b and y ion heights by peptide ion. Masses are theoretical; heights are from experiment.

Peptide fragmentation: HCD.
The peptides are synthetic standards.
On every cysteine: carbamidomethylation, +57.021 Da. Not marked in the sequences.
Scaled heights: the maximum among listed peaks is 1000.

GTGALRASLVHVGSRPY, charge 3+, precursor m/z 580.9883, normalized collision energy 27
(159.0764,30) = b2
(182.0812,20) = y1
(279.1339,70) = y2
(357.6983,10) = b8++
(408.2116,750) = y7++
(414.2403,20) = b9++
(457.7458,60) = y8++
(463.7745,30) = b10++
(522.2671,40) = y4
(532.3040,1000) = b11++
(556.3202,20) = b6
(579.2885,910) = y5
(593.3224,20) = y11++
(610.3489,50) = b13++
(678.3569,610) = y6
(714.3893,30) = b8
(727.9150,20) = y13++
(731.9155,40) = b15++
(763.4335,10) = y14++
(791.9443,90) = y15++
(815.4158,170) = y7
(827.4734,160) = b9
(914.4843,10) = y8
(926.5418,480) = b10

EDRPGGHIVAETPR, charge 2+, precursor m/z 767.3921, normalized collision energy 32
(175.1190,140) = y1
(272.1717,130) = y2
(373.2194,230) = y3
(401.1779,310) = b3
(431.7119,70) = b8++
(567.3067,170) = y11++
(581.2860,90) = b11++
(631.8098,70) = b12++
(645.3573,1000) = y12++
(672.3675,100) = y6
(702.8707,460) = y13++
(749.3325,80) = b7
(1032.5221,80) = b10
(1133.6062,630) = y11
(1161.5647,240) = b11
(1262.6124,110) = b12

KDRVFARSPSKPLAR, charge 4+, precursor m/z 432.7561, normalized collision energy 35
(175.1190,200) = y1
(228.6501,710) = y4++
(244.1292,10) = b2
(246.1561,250) = y2
(359.2401,530) = y3
(400.2303,60) = b3
(424.9106,40) = b11+++
(428.2560,20) = y8++
(437.2563,80) = b7++
(456.2929,1000) = y4
(480.7723,30) = b8++
(495.6318,30) = y13+++
(506.3065,20) = y9++
(529.2987,20) = b9++
(533.9741,80) = y14+++
(572.8147,300) = b10++
(636.8622,350) = b11++
(717.4042,20) = b6
(873.5054,10) = b7

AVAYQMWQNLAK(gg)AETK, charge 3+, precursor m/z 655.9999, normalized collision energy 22
(147.1128,40) = y1
(171.1128,300) = b2
(242.1499,130) = b3
(248.1605,50) = y2
(381.2112,10) = y6++
(405.2133,30) = b4
(437.7533,10) = y7++
(448.2402,60) = y4
(494.7747,20) = y8++
(533.2719,30) = b5
(558.8040,40) = y9++
(651.8437,90) = y10++
(664.3123,20) = b6
(690.3781,70) = y5
(717.3639,170) = y11++
(761.4152,130) = y6
(781.3932,230) = y12++
(850.3916,10) = b7
(862.9249,330) = y13++
(874.4993,30) = y7
(898.4434,1000) = y14++
(947.9777,20) = y15++
(988.5422,50) = y8
(1092.4932,20) = b9
(1116.6007,30) = y9
(1433.7206,10) = y11

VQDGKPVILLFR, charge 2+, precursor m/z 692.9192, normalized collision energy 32
(175.1190,60) = y1
(228.1343,180) = b2
(322.1874,20) = y2
(343.1612,100) = b3
(400.1827,40) = b4
(429.2840,30) = y7++
(435.2714,30) = y3
(521.8422,20) = y9++
(528.2776,30) = b5
(548.3555,50) = y4
(579.3557,40) = y10++
(643.3850,60) = y11++
(661.4396,50) = y5
(760.5080,30) = y6
(857.5607,1000) = y7
(985.6557,30) = y8
(1042.6771,100) = y9
(1157.7041,210) = y10